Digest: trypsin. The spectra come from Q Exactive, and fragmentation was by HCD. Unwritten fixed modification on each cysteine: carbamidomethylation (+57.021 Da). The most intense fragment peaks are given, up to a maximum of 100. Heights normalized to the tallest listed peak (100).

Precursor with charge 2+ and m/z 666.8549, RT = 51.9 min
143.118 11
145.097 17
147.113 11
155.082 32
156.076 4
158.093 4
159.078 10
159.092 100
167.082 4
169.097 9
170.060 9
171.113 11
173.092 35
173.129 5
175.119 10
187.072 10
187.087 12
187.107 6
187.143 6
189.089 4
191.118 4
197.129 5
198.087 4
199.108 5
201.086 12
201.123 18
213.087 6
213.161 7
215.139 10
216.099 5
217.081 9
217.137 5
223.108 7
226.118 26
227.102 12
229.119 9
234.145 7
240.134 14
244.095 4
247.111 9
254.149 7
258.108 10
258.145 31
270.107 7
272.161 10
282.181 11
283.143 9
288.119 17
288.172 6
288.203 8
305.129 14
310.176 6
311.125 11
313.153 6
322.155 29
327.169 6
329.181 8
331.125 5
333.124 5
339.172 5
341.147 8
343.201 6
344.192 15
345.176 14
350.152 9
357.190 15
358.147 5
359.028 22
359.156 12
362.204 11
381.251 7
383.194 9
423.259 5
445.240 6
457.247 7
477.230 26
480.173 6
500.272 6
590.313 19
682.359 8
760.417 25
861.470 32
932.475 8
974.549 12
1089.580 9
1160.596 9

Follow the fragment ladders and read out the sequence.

Charge 2+ and m/z 666.8549 put the neutral mass of the precursor at 1331.695 Da.

The y ions, taken from the C-terminus, build up from water plus a proton (19.018):
y1 147.113: +128.095 = K
y2 234.145: +87.032 = S
y3 362.204: +128.059 = Q
y4 477.230: +115.026 = D
y5 590.313: +113.083 = L/I
y7 760.417: +170.104 = a gap that could be A + V, or G + L/I
y8 861.470: +101.053 = T
y9 974.549: +113.079 = L/I
y10 1089.580: +115.031 = D
Last y -> MH+ (whole peptide): 243.12 = a gap that could be D + K, or R + S

The b series is read from the N-terminus and starts from a proton (1.007):
b2 173.092: +172.085 = a gap that could be A + T
b ion 359.156: +186.064 = a gap that could be W, or A + D, or E + G

Between the cleavages of b 173.092 and y 1089.580, by the precursor mass: 71.04 = A

The steps fix {172.085}ADLT{170.104}LDQSK, where a mass stands for residues that they leave open. Any L could be I.

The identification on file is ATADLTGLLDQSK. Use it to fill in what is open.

The gap of 172.085 is AT, calculated 172.085.
The gap of 170.104 is GL, calculated 170.106.
Whole peptide: calculated 1331.693 Da, measured 1331.695.

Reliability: secure, 99%
Ion assignments: a2 145.097; y1 147.113; b2-H2O 155.082; b2 173.092; b3-H2O 226.118; y2 234.145; int LTG-H2O 254.149; int TAD-H2O 270.107; int LTG 272.161; int TAD 288.119; int DQS 331.125; b4-H2O 341.147; y6-H2O 2+ 343.201; y3-H2O 344.192; y3-NH3 345.176; b4 359.156; y3 362.204; y4 477.230; y5 590.313; y7 760.417; y8 861.470; y9 974.549; y10 1089.580